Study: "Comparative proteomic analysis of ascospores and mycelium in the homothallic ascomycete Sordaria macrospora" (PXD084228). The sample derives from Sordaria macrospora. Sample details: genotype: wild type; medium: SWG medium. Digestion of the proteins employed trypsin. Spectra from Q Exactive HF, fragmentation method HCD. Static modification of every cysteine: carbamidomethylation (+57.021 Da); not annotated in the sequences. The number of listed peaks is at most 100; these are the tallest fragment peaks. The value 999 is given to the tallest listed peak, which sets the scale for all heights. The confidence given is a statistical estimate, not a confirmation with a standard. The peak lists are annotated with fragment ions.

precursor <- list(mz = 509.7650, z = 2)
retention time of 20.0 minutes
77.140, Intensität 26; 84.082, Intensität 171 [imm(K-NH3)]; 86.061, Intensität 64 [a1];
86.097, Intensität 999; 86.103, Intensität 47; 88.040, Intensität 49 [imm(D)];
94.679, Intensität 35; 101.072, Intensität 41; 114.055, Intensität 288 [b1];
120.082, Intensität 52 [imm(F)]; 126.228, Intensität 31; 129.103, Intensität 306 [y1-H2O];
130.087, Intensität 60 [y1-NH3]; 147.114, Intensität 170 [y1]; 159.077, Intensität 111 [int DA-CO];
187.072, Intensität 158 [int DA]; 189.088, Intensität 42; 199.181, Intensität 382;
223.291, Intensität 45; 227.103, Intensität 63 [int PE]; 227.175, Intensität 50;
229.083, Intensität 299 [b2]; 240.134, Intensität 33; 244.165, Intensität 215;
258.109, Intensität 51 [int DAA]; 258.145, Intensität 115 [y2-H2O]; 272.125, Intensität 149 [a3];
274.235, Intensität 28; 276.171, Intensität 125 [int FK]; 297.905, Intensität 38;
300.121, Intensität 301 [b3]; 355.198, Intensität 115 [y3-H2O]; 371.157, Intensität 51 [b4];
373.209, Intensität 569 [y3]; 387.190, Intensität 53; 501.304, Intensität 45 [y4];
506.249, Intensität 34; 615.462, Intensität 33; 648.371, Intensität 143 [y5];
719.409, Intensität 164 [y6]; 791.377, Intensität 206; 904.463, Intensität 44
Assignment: (+42.01)-ADAAFKPEK (prob. 0.99)
Calculated monoisotopic mass: 1017.5131 Da; Precursor mass error: +2.3 ppm; Intensity explained: 60%; Bonds covered: 7 of 8; Protein match: PCI domain-containing protein (SMACR_04308, A0A8S9A2G9); Protein positions: 2-10; Observed mass: 1017.515 Da; Residues whose order the peaks leave open: P7-E8